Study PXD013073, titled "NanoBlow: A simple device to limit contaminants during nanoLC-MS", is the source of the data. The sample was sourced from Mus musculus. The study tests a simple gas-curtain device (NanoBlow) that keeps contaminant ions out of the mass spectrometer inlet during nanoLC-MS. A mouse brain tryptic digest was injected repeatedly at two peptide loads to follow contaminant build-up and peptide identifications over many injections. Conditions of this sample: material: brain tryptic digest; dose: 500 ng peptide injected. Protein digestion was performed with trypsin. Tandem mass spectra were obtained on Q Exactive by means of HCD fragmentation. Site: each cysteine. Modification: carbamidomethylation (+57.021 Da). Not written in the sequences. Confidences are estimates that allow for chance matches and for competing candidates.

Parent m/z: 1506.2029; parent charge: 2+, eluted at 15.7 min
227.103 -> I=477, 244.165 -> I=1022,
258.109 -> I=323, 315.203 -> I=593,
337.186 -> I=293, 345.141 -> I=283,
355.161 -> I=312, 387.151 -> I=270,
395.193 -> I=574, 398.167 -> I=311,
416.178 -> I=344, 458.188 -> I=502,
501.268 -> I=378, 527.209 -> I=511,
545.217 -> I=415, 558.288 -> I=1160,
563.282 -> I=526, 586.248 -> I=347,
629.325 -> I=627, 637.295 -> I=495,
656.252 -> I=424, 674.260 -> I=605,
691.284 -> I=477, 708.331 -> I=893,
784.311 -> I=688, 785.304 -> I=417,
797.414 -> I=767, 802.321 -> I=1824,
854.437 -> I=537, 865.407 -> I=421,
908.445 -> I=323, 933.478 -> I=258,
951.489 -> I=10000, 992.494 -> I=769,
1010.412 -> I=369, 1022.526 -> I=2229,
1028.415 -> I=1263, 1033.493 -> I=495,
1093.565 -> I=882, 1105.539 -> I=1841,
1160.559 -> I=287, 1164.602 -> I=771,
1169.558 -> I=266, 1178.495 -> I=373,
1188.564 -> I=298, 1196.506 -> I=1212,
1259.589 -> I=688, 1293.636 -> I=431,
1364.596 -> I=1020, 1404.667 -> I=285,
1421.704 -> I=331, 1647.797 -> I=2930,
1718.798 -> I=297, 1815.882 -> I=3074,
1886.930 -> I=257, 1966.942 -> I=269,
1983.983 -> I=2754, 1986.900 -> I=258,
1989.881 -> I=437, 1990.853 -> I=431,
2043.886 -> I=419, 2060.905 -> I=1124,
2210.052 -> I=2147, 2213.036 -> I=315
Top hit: SEGAAEEQPEPAPAPEQEAAAPGPAAGGEAPK
Reliability: 99%
Theoretical neutral mass: 3010.3792 Da | Precursor error: +4.0 ppm
Peak identities:
244.17 → y2
315.20 → y3
501.27 → y5
558.29 → y6
629.33 → y7
797.41 → y9
854.44 → y10
951.49 → y11
1022.53 → y12
1093.57 → y13
1164.60 → y14
1293.64 → y15
1421.70 → y16
1647.80 → y18
1815.88 → y20
908.45 → y20++
1886.93 → y21
1983.98 → y22
992.49 → y22++
1105.54 → y24++
1169.56 → y25++
345.14 → b4
416.18 → b5
545.22 → b6
674.26 → b7
802.32 → b8
1028.42 → b10
1196.51 → b12
1364.60 → b14
1989.88 → b20
2060.91 → b21
933.48 → y11-H2O
1404.67 → y16-NH3
1966.94 → y22-NH3
1160.56 → y25-H2O++
398.17 → b5-H2O
527.21 → b6-H2O
656.25 → b7-H2O
784.31 → b8-H2O
1010.41 → b10-H2O
1178.50 → b12-H2O
2043.89 → b21-NH3
227.10 → internal-PE
258.11 → internal-EQ
337.19 → internal-PAPA
355.16 → internal-EQP
387.15 → internal-EEQ
395.19 → internal-PEPA
458.19 → internal-AEEQ
563.28 → internal-PEPAPA